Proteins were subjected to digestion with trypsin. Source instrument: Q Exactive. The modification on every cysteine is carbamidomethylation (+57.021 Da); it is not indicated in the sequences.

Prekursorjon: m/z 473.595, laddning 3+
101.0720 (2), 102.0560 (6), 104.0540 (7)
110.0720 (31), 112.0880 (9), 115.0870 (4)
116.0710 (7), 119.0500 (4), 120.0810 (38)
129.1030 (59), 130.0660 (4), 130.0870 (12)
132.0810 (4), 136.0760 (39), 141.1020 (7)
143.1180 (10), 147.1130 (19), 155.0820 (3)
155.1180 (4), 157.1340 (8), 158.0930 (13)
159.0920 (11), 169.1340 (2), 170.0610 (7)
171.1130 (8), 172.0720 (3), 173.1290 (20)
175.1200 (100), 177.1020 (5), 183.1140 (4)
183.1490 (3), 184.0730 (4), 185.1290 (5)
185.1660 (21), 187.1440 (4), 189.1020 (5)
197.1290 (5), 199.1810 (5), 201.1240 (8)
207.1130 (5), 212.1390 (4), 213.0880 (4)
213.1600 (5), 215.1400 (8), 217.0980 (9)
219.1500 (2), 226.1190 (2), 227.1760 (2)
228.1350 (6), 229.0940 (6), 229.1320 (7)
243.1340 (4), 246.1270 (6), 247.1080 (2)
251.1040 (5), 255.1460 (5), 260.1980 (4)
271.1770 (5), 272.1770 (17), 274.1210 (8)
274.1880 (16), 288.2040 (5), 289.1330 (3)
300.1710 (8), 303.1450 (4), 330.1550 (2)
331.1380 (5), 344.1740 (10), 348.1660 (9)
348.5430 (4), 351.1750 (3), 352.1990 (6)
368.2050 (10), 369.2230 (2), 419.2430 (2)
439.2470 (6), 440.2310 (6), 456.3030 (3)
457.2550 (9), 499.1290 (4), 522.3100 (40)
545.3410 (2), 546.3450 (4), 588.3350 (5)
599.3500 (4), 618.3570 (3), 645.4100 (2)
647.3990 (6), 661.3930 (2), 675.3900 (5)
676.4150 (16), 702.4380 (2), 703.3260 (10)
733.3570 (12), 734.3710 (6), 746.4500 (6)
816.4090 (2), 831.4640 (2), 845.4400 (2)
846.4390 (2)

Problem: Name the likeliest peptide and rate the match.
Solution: GGGGFPGGRPPIPPR, probability 0.99

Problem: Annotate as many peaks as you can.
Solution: 112.0880: Imm-R-NH3, 120.0810: Imm-F, 158.0930: y1-NH3, 172.0720: b3, 175.1200: y1, 229.0940: b4, 255.1460: y2-NH3, 352.1990: y3-NH3, 368.2050: int. PGGR, 369.2230: y3, 522.3100: y10++, 676.4150: y6

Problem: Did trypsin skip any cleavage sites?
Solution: Missed sites: 0.

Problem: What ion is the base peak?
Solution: The ion y1 gives the peak at m/z 175.1200; it corresponds to the last residue (R), charge 1+.